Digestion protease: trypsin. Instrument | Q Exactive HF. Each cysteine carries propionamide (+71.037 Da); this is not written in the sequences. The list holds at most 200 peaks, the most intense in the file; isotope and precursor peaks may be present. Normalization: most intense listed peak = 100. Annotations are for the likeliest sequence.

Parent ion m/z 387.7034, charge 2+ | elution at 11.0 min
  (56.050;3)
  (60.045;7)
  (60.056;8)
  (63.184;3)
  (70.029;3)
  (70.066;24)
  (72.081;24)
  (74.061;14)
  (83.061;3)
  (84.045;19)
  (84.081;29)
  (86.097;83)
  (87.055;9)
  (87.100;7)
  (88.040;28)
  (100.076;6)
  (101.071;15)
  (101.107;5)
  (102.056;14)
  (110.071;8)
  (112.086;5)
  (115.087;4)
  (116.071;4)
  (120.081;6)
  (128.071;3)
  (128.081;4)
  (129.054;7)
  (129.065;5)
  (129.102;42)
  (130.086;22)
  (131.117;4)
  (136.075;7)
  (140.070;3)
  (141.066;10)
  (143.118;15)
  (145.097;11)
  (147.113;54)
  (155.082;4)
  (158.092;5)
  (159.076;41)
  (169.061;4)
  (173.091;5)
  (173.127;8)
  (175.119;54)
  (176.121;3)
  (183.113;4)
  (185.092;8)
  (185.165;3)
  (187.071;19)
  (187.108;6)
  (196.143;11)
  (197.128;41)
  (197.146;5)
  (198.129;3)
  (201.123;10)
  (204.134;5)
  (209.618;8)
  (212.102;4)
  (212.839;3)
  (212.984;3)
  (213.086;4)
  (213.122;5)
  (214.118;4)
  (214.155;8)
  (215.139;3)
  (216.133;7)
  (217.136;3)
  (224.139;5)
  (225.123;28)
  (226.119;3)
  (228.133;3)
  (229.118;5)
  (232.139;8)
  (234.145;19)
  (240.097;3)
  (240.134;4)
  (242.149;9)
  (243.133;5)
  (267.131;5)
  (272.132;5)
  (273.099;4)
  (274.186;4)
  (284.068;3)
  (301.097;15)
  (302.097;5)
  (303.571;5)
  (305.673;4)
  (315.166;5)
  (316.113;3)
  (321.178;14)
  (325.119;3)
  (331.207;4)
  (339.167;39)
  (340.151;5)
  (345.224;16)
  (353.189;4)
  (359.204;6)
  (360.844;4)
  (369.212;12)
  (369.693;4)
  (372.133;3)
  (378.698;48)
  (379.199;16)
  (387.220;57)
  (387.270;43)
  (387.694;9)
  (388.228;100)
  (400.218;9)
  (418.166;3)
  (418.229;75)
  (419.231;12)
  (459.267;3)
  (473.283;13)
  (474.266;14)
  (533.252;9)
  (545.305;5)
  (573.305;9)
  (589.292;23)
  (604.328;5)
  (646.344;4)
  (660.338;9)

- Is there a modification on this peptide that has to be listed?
  Nope.

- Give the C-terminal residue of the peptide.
  K, lysine.

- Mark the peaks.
  147.113: y1, 234.145: y2, 321.178: y3, 418.229: y4, 209.618: y4++, 533.252: y5, 267.131: y5++, 646.344: y6, 242.149: b2, 129.102: y1-H2O, 130.086: y1-NH3, 216.133: y2-H2O, 400.218: y4-H2O, 224.139: b2-H2O, 225.123: b2-NH3, 339.167: b3-H2O, 340.151: b3-NH3, 101.071: a1, 214.155: a2, 378.698: prec-H2O++, 60.045: immonium S, 70.066: immonium P, 84.045: immonium Q-NH3, 84.081: immonium K-NH3, 86.097: immonium L/I, 88.040: immonium D, 101.107: immonium K, 87.100: immonium L/I isotope, 217.136: y2-H2O isotope, 379.199: prec-H2O++ isotope, 419.231: y4 isotope

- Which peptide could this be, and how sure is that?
  #1 QLDPSSK (0.99)

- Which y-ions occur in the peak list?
  y1, y2, y3, y4, y5 and y6.

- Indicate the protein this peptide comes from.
  Spartin (SPART, A0JNJ3), residues 371 to 377.

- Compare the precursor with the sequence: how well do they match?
  The theoretical m/z is 387.7032, which gives an error of +0.4 ppm.